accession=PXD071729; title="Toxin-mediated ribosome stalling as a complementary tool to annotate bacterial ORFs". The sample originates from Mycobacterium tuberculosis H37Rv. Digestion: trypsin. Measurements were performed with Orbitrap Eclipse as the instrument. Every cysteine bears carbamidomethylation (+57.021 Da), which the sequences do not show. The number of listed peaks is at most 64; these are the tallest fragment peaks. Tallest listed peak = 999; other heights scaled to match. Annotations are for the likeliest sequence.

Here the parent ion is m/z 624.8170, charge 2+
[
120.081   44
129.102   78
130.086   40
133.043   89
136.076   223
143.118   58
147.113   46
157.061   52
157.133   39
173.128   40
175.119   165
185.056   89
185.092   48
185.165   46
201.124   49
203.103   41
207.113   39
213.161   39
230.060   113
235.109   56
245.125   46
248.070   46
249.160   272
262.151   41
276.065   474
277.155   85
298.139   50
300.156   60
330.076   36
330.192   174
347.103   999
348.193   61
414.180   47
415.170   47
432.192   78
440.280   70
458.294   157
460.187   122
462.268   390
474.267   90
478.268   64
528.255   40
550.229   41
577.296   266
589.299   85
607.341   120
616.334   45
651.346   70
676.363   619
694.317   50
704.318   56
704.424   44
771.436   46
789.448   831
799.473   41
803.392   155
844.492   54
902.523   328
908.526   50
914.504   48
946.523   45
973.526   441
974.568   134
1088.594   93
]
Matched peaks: 133.043 (a1), 173.128 (int TV-CO), 175.119 (y1), 185.165 (int LV-CO), 201.124 (int TV), 213.161 (int LV), 245.125 (y2-NH3), 248.070 (a2), 262.151 (y2), 276.065 (b2), 300.156 (int DAL), 347.103 (b3), 432.192 (a4), 460.187 (b4), 462.268 (y4), 577.296 (y5), 676.363 (y6), 771.436 (y7-H2O), 789.448 (y7), 1088.594 (y10)
Peptide call: CDALLVDTVSR [near certain]
Mods: only the fixed ones; Chemical formula: C51H89N15O19S; Calculated mass: 1247.6180 Da; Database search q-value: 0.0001; Source protein: Iron-sulfur cluster assembly SufBD family protein Rv1461 (Rv1461, P9WFP7); Species: Mycobacterium tuberculosis
Probably mixed in: YIAVVDDVAER, charge 2, m/z 625.32; its peaks: 277.155 (b2), 348.193 (b3), 474.267 (y4), 589.299 (y5), 704.318 (y6), 803.392 (y7)